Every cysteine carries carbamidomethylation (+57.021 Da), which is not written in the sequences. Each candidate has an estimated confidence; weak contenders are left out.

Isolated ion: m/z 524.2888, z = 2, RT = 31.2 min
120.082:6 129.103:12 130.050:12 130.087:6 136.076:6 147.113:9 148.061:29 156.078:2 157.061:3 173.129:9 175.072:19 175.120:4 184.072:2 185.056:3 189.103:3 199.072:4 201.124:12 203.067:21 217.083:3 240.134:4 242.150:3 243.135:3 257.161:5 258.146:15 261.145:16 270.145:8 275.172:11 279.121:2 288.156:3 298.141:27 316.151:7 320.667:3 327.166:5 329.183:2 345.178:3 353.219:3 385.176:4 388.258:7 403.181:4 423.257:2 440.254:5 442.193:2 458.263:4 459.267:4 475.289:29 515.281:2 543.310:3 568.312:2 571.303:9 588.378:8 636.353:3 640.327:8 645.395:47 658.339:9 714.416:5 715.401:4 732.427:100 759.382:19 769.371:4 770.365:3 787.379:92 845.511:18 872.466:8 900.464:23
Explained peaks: 147.113 = y1 | 275.172 = y2 | 388.258 = y3 | 475.289 = y4 | 588.378 = y5 | 645.395 = y6 | 732.427 = y7 | 845.511 = y8 | 423.257 = y8++ | 203.067 = b2 | 316.151 = b3 | 403.181 = b4 | 129.103 = y1-H2O | 130.087 = y1-NH3 | 257.161 = y2-H2O | 258.146 = y2-NH3 | 458.263 = y4-NH3 | 714.416 = y7-H2O | 715.401 = y7-NH3 | 185.056 = b2-H2O | 298.141 = b3-H2O | 385.176 = b4-H2O | 442.193 = b5-H2O | 175.072 = a2 | 288.156 = a3 | 515.281 = precursor-H2O++ | 173.129 = int. SL-CO | 201.124 = int. SL | 242.150 = int. LQ | 329.183 = int. SLQ | 345.178 = int. SLSG
Likeliest peptide: DSLSGISLQK, probability 99%
Chemical formula: C44H78N12O17 | Theoretical neutral mass: 1046.5608 Da | Neutral mass: 1046.563 Da

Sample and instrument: organism=Homo sapiens. Fragmentation method: HCD.